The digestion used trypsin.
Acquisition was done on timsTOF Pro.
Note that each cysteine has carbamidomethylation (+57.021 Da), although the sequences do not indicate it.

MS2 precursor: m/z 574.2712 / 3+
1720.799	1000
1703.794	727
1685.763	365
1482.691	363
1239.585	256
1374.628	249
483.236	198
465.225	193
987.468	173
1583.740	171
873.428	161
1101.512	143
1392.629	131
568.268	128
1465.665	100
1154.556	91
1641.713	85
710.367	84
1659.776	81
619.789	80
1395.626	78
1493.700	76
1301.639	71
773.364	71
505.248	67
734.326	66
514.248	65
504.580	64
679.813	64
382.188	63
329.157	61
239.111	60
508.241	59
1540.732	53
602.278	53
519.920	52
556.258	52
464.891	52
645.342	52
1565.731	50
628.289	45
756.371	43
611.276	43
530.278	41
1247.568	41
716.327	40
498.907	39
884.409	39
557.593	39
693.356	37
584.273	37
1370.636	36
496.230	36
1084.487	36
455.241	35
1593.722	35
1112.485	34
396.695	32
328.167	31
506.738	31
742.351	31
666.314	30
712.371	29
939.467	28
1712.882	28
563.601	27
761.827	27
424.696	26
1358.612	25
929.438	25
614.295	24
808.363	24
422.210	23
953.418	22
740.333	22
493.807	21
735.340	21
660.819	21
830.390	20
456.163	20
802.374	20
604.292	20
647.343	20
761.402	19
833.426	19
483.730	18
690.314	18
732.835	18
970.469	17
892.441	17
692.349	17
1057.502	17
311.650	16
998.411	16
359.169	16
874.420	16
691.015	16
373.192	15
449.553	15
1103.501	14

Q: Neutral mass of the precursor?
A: The expression (m/z − 1.00728) × 3 evaluates to 1719.792 Da.

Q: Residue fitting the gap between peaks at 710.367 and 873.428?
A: The separation is 163.061, consistent with tyrosine (Y) at residue mass 163.063.

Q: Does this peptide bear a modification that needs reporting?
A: No, there is none to report.

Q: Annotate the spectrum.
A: 710.367 y5, 873.428 y6, 987.468 y7, 1101.512 y8, 619.789 y9(2+), 1482.691 y11, 1583.740 y12, 239.111 b2, 483.236 b4, 734.326 b6, 424.696 b7(2+), 584.273 b9(2+), 1084.487 y8-17, 611.276 y9-17(2+), 1465.665 y11-17, 1565.731 y12-18, 465.225 b4-18, 602.278 b5-18, 716.327 b6-18, 1247.568 b10-17, 1374.628 b11-18, 455.241 a4, 568.268 precursor-18(3+), 1720.799 precursor, 382.188 internal PFH, 496.230 internal PFHN

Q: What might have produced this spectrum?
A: HTPFHNNYRPQFY
Confidence in the match: 99%